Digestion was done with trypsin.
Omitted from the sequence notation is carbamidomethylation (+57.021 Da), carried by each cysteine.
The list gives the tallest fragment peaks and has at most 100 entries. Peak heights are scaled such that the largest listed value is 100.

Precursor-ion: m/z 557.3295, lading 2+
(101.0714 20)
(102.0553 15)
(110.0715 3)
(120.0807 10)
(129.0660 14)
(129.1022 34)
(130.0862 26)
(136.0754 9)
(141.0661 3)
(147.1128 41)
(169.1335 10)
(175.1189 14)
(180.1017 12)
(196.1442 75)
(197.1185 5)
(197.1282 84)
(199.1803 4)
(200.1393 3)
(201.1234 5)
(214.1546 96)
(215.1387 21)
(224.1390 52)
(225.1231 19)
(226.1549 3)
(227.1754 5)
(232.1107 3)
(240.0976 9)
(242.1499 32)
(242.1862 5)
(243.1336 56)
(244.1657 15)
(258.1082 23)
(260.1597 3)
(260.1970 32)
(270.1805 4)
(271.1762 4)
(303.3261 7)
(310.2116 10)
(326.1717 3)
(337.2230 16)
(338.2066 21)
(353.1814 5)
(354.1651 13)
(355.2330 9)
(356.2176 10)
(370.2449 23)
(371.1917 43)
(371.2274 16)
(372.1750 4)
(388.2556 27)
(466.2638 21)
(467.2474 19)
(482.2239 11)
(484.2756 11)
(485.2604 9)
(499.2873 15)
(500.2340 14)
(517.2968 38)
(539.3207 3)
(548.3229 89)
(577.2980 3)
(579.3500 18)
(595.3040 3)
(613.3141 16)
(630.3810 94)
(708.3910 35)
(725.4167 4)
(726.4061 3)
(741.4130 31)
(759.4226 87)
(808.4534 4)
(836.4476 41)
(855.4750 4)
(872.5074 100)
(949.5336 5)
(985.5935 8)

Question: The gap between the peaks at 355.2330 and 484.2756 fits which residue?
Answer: With a residue mass of 129.0426, glutamate (E) matches the gap of 129.0426.

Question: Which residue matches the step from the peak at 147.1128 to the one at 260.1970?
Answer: Here the gap is 113.0842, a match for leucine or isoleucine (L/I) with its residue mass of 113.0841.

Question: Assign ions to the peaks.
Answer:
147.1128 → y1 +K
260.1970 → y2 +I
388.2556 → y3 +Q
517.2968 → y4 +E
630.3810 → y5 +L
759.4226 → y6 +E
872.5074 → y7 +L
985.5935 → y8 +L
242.1499 → b2 +QL
355.2330 → b3 +L
484.2756 → b4 +E
726.4061 → b6 +LE
129.1022 → y1-H2O
130.0862 → y1-NH3
242.1862 → y2-H2O
370.2449 → y3-H2O
371.2274 → y3-NH3
499.2873 → y4-H2O
741.4130 → y6-H2O
855.4750 → y7-NH3
224.1390 → b2-H2O
225.1231 → b2-NH3
337.2230 → b3-H2O
338.2066 → b3-NH3
466.2638 → b4-H2O
467.2474 → b4-NH3
579.3500 → b5-H2O
708.3910 → b6-H2O
836.4476 → b7-H2O
949.5336 → b8-H2O
101.0714 → a1
214.1546 → a2
548.3229 → precursor-H2O^2
199.1803 → LL-CO internal
215.1387 → LE-CO internal
227.1754 → LL internal
240.0976 → EQ-H2O internal
243.1336 → LE internal
258.1082 → EQ internal
353.1814 → LEQ-H2O internal
354.1651 → ELE-H2O internal
356.2176 → LLE internal
371.1917 → LEQ internal
372.1750 → ELE internal
485.2604 → LELE internal
500.2340 → ELEQ internal
102.0553 → immonium E

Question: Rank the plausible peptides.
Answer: QLLELEQIK
Estimated confidence: near certain, 99%